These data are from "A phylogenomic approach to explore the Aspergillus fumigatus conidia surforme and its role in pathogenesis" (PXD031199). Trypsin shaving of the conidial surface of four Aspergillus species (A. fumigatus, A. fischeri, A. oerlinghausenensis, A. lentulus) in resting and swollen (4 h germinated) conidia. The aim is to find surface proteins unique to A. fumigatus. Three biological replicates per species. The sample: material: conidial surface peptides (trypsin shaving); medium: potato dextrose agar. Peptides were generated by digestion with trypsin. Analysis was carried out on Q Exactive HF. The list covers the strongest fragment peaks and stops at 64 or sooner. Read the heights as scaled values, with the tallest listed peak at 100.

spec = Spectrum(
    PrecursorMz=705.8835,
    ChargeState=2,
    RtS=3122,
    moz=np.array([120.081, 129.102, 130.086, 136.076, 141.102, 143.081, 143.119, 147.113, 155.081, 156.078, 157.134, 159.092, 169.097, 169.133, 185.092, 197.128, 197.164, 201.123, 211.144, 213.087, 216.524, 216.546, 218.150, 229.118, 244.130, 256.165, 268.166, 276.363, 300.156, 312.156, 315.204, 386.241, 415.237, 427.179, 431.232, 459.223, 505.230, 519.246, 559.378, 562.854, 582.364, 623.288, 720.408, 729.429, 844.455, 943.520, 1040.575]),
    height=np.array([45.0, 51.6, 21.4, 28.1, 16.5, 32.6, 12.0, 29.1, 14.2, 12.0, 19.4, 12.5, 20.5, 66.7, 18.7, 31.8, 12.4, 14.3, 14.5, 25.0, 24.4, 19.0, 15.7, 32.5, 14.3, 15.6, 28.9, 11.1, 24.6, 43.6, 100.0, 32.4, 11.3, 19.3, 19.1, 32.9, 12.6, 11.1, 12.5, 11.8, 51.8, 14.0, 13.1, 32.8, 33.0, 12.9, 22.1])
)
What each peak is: [(147.11, "y(1) +K"), (218.15, "y(2) +A"), (315.20, "y(3) +P"), (386.24, "y(4) +A"), (582.36, "y(6) +PV"), (729.43, "y(7) +F"), (844.46, "y(8) +D"), (943.52, "y(9) +V"), (1040.58, "y(10) +P"), (143.08, "b(2) +AA"), (256.17, "b(3) +I"), (129.10, "y(1)-H2O"), (130.09, "y(1)-NH3"), (201.12, "y(2)-NH3"), (268.17, "internal PVA"), (300.16, "internal AID"), (312.16, "internal DPV"), (415.24, "internal FPVA"), (427.18, "internal DPVD"), (459.22, "internal PVDF"), (120.08, "imm. F")]
First choice: AAIDPVDFPVAPAK (very strong, 99%)
Modified residues: none | Error: -2.1 ppm | Backbone bonds with an ion: 11 of 13 | Peptide ends: one end was not made by the enzyme | Stretches of unproven order: P9-V10